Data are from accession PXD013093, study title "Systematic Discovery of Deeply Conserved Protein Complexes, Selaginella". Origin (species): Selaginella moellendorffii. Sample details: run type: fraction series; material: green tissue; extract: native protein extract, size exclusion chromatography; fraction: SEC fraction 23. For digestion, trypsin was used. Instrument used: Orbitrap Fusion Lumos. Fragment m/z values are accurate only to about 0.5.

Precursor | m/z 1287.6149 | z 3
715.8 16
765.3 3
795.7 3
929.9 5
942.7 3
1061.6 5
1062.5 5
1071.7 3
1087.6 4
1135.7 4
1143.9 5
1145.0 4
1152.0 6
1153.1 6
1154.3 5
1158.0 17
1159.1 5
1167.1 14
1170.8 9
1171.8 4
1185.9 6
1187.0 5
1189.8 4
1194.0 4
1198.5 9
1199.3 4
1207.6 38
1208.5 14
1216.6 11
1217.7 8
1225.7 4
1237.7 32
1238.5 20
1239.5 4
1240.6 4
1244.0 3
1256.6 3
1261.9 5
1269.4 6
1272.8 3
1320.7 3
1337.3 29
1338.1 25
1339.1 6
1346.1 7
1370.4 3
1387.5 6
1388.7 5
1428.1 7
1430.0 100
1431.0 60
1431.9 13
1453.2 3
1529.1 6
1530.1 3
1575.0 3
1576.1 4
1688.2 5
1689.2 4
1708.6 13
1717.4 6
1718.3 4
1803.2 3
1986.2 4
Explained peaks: 795.7 y7 | 942.7 y8 | 1185.9 y10 | 1430.0 y12 | 715.8 y12^2 | 1529.1 y13 | 765.3 y13^2 | 1071.7 b10 | 1170.8 b11 | 1428.1 b13 | 1575.0 b14 | 1688.2 b15 | 1803.2 b16 | 1167.1 b22^2 | 1216.6 b23^2 | 1337.3 y24-H2O^2 | 1708.6 y31-H2O^2 | 1986.2 b18-NH3 | 1207.6 b23-H2O^2 | 1171.8 b11 13C | 1187.0 y10 13C | 1431.0 y12 13C | 1530.1 y13 13C | 1576.1 b14 13C | 1689.2 b15 13C
Peptide: SLNLPSSEENVQEFLDSLGGN[Deamidated]TVPFDQFAEYAVSR, probability 60% or SLNLPSSEENVQEFLDSLGGNTVPFDQ[Deamidated]FAEYAVSR, probability 20%
The fragments leave the site open.